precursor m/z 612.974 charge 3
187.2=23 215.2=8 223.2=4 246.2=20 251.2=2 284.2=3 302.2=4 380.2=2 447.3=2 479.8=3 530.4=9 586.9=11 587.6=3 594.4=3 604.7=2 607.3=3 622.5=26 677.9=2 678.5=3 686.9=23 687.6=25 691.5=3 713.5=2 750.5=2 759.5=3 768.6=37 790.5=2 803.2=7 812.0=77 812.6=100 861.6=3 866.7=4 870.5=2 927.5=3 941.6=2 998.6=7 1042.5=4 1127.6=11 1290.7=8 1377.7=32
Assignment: DVSYEAITAGREIADAR, probability 0.99
Modified residues: none; Chemical formula: C77H125N23O29; Theoretical neutral mass: 1835.9014 Da; Neutral mass: 1835.900 Da; Order not shown by the fragments: D1-V2, A9-D15, A16-R17
Peak identities:
187.2 → a2
215.2 → b2
246.2 → y2
284.2 → b3-H2O
302.2 → b3
447.3 → b4-H2O
479.8 → y9++
530.4 → y10++
586.9 → y11++
594.4 → b5
607.3 → p-H2O+++
622.5 → y12++
686.9 → y13++
750.5 → a7
759.5 → y14-H2O++
768.6 → y14++
803.2 → y15-H2O++
812.0 → y15++
941.6 → y9-NH3
1042.5 → y10-NH3

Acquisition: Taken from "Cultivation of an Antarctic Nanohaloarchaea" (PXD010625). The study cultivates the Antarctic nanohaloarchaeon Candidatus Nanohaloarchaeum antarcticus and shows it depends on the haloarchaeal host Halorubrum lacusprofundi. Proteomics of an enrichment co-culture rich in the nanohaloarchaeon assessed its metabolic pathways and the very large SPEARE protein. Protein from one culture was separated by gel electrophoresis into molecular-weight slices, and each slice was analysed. The proteins were cleaved with trypsin. Data acquired on Orbitrap Fusion Lumos. Fragment tolerance: 0.5 m/z.